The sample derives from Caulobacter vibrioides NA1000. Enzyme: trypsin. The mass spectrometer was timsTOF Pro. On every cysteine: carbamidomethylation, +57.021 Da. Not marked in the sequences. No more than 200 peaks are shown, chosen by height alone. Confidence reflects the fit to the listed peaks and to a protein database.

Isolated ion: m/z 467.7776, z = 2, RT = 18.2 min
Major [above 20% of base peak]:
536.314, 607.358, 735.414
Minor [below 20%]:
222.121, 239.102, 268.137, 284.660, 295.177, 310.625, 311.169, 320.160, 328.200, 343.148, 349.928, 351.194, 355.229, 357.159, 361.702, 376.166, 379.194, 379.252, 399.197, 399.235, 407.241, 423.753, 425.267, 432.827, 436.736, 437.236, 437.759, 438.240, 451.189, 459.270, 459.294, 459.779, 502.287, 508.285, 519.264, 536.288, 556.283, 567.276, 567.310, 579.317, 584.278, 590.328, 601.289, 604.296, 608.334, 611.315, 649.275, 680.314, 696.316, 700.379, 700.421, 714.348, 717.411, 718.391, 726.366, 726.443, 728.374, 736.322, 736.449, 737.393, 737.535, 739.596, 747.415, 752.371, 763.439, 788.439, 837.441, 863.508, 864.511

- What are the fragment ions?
  295.177: y5-H2O^2+
311.169: b3-NH3
320.160: internal AFT
328.200: b3
399.235: b4
459.270: p-NH3^2+
536.314: y4
590.328: y5-NH3
607.358: y5
717.411: y6-H2O
718.391: y6-NH3
735.414: y6
863.508: y7
864.511: y7 isotope

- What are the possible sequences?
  {"AKQAFTLR": 0.99}

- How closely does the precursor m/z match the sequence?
  From the calculated m/z, 467.7771, an error of +1.1 ppm follows.

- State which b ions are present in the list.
  b3 and b4.